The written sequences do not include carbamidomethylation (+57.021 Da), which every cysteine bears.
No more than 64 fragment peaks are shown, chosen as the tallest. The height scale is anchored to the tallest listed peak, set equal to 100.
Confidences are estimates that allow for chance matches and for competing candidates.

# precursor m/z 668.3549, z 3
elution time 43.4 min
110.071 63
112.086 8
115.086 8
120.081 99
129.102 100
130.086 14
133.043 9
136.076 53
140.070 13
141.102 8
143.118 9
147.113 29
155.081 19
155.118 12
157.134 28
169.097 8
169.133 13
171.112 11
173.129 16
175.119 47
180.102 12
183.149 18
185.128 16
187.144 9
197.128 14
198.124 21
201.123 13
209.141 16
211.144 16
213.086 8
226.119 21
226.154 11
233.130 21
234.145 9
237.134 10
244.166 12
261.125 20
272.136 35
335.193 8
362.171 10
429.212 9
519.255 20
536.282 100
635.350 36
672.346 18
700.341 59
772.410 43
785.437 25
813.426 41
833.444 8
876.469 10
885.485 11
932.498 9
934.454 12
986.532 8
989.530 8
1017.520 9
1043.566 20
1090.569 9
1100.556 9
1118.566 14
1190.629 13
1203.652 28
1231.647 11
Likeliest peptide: RDPPAYLFGTIHVPYTR - very high, 99%
PTMs: none
Elemental formula: C94H139N25O24
Precursor mass error: +0.2 ppm
Share of listed intensity explained: 64%
Bonds covered: 10 of 16
Observed mass: 2002.043 Da
Stretches of unproven order: R1-D2, P3-Y6, P14-T16
Interpreted peaks: y1 175.119, y4 536.282, y5 635.350, y6 772.410, y7 885.485, y8 986.532, y9 1043.566, y10 1190.629, b2 272.136, b6 700.341, b7 813.426, b9 1017.520, b10 1118.566, b11 1231.647, y4-NH3 519.255, b10-H2O 1100.556, a6 672.346, a10 1090.569, a11 1203.652, internal PA-CO 141.102, internal PA 169.097, internal VP-CO 169.133, internal VP 197.128, internal HV-CO 209.141, internal DP 213.086, internal PY-CO 233.130, internal HV 237.134, internal PY 261.125, internal PYT 362.171, internal PPAY 429.212, imm H 110.071, imm R-NH3 112.086, imm F 120.081, imm Y 136.076

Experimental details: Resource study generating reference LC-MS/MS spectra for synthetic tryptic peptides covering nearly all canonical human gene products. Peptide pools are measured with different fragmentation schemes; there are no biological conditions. Sample details: run type: standard. Fragmentation method: HCD. Sample: chemically synthesised peptides.